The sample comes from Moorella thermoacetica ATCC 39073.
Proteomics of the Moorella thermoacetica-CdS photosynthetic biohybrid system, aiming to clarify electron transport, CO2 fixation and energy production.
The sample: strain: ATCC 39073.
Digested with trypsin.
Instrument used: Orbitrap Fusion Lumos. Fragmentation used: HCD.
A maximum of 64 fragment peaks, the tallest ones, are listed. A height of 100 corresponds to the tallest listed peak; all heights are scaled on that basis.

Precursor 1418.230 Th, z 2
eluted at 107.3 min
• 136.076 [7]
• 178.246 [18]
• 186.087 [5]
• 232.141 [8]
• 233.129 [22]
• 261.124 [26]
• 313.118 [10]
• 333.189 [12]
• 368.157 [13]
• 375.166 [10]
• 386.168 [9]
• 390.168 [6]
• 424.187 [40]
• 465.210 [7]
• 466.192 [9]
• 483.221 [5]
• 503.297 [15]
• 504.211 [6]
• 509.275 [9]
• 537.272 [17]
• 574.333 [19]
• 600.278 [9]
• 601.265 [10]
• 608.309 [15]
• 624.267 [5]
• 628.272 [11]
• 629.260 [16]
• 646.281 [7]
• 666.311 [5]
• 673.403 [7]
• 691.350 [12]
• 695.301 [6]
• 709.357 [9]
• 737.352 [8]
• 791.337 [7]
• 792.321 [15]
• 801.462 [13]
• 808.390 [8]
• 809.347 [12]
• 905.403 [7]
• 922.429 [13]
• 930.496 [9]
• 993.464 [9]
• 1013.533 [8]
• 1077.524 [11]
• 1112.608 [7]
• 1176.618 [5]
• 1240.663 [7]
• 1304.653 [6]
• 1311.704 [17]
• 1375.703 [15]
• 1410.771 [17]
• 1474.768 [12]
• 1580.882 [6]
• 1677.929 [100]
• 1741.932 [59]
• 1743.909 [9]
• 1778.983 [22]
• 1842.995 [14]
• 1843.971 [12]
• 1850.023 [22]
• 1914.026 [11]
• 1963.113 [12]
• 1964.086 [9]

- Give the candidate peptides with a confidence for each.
  EAANPYYLATPGIVAQVM(ox)EQVAGLTGR
Confidence: 90%

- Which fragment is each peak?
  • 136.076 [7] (Y immonium)
• 178.246 [18] (?)
• 186.087 [5] (int(AN))
• 232.141 [8] (y(2))
• 233.129 [22] (int(PY-CO))
• 261.124 [26] (int(PY))
• 313.118 [10] (?)
• 333.189 [12] (y(3))
• 368.157 [13] (b(4)-H2O)
• 375.166 [10] (int(NPY))
• 386.168 [9] (b(4))
• 390.168 [6] (?)
• 424.187 [40] (int(PYY))
• 465.210 [7] (b(5)-H2O)
• 466.192 [9] (b(5)-NH3)
• 483.221 [5] (b(5))
• 503.297 [15] (y(5))
• 504.211 [6] (int(QVM(ox)E))
• 509.275 [9] (?)
• 537.272 [17] (int(PYYL))
• 574.333 [19] (y(6))
• 600.278 [9] (?)
• 601.265 [10] (?)
• 608.309 [15] (int(PYYLA))
• 624.267 [5] (?)
• 628.272 [11] (b(6)-H2O)
• 629.260 [16] (b(6)-NH3)
• 646.281 [7] (b(6))
• 666.311 [5] (?)
• 673.403 [7] (y(7))
• 691.350 [12] (?)
• 695.301 [6] (?)
• 709.357 [9] (int(PYYLAT))
• 737.352 [8] (?)
• 791.337 [7] (b(7)-H2O)
• 792.321 [15] (b(7)-NH3)
• 801.462 [13] (y(8))
• 808.390 [8] (?)
• 809.347 [12] (b(7))
• 905.403 [7] (b(8)-NH3)
• 922.429 [13] (b(8))
• 930.496 [9] (y(9))
• 993.464 [9] (b(9))
• 1013.533 [8] (?)
• 1077.524 [11] (y(10))
• 1112.608 [7] (y(11)-CH4SO)
• 1176.618 [5] (y(11))
• 1240.663 [7] (y(12)-CH4SO)
• 1304.653 [6] (y(12))
• 1311.704 [17] (y(13)-CH4SO)
• 1375.703 [15] (y(13))
• 1410.771 [17] (y(14)-CH4SO)
• 1474.768 [12] (y(14))
• 1580.882 [6] (y(16)-CH4SO)
• 1677.929 [100] (y(17)-CH4SO)
• 1741.932 [59] (y(17))
• 1743.909 [9] (?)
• 1778.983 [22] (y(18)-CH4SO)
• 1842.995 [14] (y(18))
• 1843.971 [12] (?)
• 1850.023 [22] (y(19)-CH4SO)
• 1914.026 [11] (y(19))
• 1963.113 [12] (y(20)-CH4SO)
• 1964.086 [9] (?)

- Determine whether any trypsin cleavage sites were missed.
  None were missed.

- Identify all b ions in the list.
  b4, b5, b6, b7, b8 and b9.

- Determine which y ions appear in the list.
  y2, y3, y5, y6, y7, y8, y9, y10, y11, y12, y13, y14, y17, y18 and y19.

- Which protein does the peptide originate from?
  Pyruvate:ferredoxin oxidoreductase (Moth_0064, Q2RMD6), residues 228 to 254; it is shared, with other genes numbering 1.